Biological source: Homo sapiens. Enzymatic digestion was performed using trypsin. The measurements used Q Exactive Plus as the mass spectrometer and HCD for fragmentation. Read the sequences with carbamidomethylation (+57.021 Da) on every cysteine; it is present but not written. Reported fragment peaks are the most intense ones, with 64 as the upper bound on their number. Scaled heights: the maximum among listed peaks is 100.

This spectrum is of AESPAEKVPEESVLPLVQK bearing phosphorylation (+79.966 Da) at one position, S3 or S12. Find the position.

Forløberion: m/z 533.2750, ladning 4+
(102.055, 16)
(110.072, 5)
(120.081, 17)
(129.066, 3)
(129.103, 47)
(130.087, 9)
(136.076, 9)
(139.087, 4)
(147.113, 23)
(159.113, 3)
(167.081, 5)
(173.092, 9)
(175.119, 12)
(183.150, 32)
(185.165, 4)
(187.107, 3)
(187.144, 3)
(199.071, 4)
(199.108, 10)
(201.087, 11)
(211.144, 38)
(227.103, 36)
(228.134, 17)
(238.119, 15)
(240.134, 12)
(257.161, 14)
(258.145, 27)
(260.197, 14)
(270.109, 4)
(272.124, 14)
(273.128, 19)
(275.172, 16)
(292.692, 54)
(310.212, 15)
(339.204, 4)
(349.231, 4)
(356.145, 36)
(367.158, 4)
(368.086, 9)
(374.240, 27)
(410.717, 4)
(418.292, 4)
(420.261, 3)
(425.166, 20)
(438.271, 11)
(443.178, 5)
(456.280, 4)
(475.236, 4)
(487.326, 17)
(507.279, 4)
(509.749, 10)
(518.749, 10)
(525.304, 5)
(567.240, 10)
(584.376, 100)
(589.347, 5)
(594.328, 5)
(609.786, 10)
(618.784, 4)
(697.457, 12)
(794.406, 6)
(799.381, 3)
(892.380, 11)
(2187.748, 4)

The site is S3: AES(ph)PAEKVPEESVLPLVQK. b3 at 368.086 and b8 at 892.380: consistent with S3, not with S12.

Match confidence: secure
Matched peaks:
immonium E 102.055
y1-H2O 129.103
y1-NH3 130.087
y1 147.113
internal-SV-CO 159.113
a2 173.092
internal-LP-CO 183.150
internal-SV 187.107
internal-PE-CO 199.108
b2 201.087
internal-LP 211.144
internal-PE 227.103
internal-VQ 228.134
y2-H2O 257.161
y2-NH3 258.145
b3-H3PO4 270.109
y2 275.172
y5^2 292.692
internal-VLP 310.212
y6^2 349.231
internal-PEE 356.145
b4-H3PO4 367.158
b3 368.086
y3 374.240
internal-PLVQ 438.271
internal-PEES 443.178
y4 487.326
internal-PAEKV 525.304
b6-H3PO4 567.240
y5 584.376
b12-H3PO4^2 618.784
y6 697.457
b8-H3PO4 794.406
b8 892.380